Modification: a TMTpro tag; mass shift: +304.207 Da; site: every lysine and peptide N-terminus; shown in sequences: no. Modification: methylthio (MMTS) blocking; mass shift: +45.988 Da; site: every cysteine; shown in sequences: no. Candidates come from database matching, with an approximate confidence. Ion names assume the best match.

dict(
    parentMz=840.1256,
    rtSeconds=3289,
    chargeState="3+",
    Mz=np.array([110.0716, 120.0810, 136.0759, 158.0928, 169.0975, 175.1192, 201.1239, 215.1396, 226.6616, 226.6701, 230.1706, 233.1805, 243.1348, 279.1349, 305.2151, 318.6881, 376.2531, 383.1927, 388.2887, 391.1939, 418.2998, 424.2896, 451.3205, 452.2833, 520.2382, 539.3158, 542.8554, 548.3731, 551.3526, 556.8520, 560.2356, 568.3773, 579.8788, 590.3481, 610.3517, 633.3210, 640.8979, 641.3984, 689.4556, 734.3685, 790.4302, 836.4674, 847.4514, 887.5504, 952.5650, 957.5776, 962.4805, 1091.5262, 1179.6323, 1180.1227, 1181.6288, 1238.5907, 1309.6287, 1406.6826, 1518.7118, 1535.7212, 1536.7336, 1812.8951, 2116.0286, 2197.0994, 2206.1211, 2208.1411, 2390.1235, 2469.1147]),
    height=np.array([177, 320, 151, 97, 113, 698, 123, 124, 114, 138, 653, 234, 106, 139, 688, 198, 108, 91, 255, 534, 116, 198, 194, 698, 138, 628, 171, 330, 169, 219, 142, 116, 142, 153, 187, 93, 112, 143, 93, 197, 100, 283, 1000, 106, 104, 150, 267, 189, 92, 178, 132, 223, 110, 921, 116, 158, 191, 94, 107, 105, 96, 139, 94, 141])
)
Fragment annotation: 175.1192 is y1 +R, 391.1939 is y3 +SE, 520.2382 is y4 +E, 633.3210 is y5 +L, 734.3685 is y6 +T, 847.4514 is y7 +I, 962.4805 is y8 +D, 1091.5262 is y9 +E, 1238.5907 is y10 +F, 1309.6287 is y11 +A, 1406.6826 is y12 +P, 1535.7212 is y13 +E, 452.2833 is b1 +F, 551.3526 is b2 +V, 556.8520 is b4^2 +KE, 640.8979 is b6^2 +PA, 836.4674 is b9^2 +FED, 158.0928 is y1-NH3, 424.2896 is a1, 169.0975 is internal PA, 215.1396 is internal IT, 243.1348 is internal LE, 560.2356 is internal PAFED, 120.0810 is imm F, 305.2151 is intact tag, 641.3984 is b6^2+i, 1536.7336 is y13+i
First choice: FVKEPAFEDITLESER
Probability correct: 99%
Modified residues: only the fixed ones
Elemental formula: C102[13C]14H182N22[15N]4O35
Precursor error: -2.5 ppm
Intensity explained: 56%
Backbone bonds with an ion: 14 of 15
Taxon: Homo sapiens
Measured neutral mass: 2517.355 Da
Order taken from the database: S14-E15

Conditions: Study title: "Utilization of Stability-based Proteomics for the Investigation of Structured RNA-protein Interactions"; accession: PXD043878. In terms of species, the sample is from Homo sapiens. Conditions of this sample: strain: LNCaP; material: nuclear lysate. Proteolysis: trypsin. The spectra come from Orbitrap Exploris 480, and fragmentation was by HCD.